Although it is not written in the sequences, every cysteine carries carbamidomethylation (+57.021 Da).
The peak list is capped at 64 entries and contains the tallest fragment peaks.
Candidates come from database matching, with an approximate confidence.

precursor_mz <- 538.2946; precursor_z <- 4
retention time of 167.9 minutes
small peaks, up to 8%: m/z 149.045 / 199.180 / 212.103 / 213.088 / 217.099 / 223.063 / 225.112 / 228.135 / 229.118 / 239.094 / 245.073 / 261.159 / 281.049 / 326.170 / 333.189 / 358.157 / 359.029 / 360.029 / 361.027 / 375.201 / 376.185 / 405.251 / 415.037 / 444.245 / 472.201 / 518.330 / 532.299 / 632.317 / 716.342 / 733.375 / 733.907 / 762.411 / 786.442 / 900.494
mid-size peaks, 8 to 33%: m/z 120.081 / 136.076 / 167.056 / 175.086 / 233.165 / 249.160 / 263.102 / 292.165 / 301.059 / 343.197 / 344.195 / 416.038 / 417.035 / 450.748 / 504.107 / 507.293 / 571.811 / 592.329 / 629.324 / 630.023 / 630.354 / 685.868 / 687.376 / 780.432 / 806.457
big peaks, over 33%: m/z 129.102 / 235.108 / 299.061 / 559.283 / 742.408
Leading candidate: DFLYKIIDELNVKPEGTR (prob. 0.99)
Chemical formula: C98H156N24O30; Theoretical neutral mass: 2149.1419 Da; Matched intensity: 63%; Protein match: Collagen alpha-3(VI) chain (COL6A3, P12111); Position in protein: 857-874; Species: Homo sapiens; Residues whose order the peaks leave open: D1-F2, P14-E15, G16-R18
Ions assigned:
ion	m/z
imm F	120.08
imm Y	136.08
internal LN	228.14
internal ID	229.12
internal FL-28	233.17
a2	235.11
internal FL	261.16
b2	263.10
internal YK	292.17
y3	333.19
y6^2	344.20
b3	376.19
internal LYK	405.25
y8^2	450.75
internal DELN	472.20
y9^2	507.29
internal LYKI	518.33
y5	559.28
y10^2	571.81
y15^3	592.33
y11^2	629.32
y16^3	630.02
y16^3 13C	630.35
y12^2	685.87
y6	687.38
y13^2	742.41
b6-18	762.41
b6	780.43
y7	786.44
y14^2	806.46
y8	900.49

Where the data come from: The sample analysed here came from Homo sapiens. The sample: material: prostate tissue, FFPE radical prostatectomy; extract: whole cell protein extract, FASP digest; method: super-SILAC spike-in, SAX fractionation, Q Exactive. For digestion, trypsin was used. Fragmentation by HCD.